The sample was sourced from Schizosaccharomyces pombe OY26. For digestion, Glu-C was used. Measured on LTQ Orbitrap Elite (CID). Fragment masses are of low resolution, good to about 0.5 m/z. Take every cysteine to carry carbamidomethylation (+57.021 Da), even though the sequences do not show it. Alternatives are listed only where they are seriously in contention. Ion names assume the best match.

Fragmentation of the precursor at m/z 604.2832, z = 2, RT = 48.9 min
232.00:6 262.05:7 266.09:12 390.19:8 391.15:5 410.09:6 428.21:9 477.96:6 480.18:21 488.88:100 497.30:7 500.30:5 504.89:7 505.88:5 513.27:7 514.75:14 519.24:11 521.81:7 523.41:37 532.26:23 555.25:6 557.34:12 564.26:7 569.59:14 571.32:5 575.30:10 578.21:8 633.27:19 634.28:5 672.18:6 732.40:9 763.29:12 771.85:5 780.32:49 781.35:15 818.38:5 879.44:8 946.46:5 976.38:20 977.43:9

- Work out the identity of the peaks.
  b3+ (232.00) | y2+ (262.05) | y3+ (390.19) | b5+ (428.21) | y8++ (488.88) | y4+ (519.24) | y9-H2O++ (523.41) | y9++ (532.26) | b6-H2O+ (557.34) | b6+ (575.30) | y5+ (633.27) | y5+ isotope (634.28) | y6-NH3+ (763.29) | y6+ (780.32) | y6+ isotope (781.35) | b8+ (818.38) | y7+ (879.44) | b9+ (946.46) | y8+ (976.38) | y8+ isotope (977.43)

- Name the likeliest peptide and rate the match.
  SGSPVFNEKNE (confidence 0.99)

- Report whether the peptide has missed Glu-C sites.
  It contains 1, located after E8.

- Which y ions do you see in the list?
  y2, y3, y4, y5, y6, y7, y8 and y9.

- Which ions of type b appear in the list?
  b3, b5, b6, b8 and b9.

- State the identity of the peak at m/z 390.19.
  The peak at m/z 390.19 is assigned to y3+, which represents the last 3 residues (KNE), charge 1+.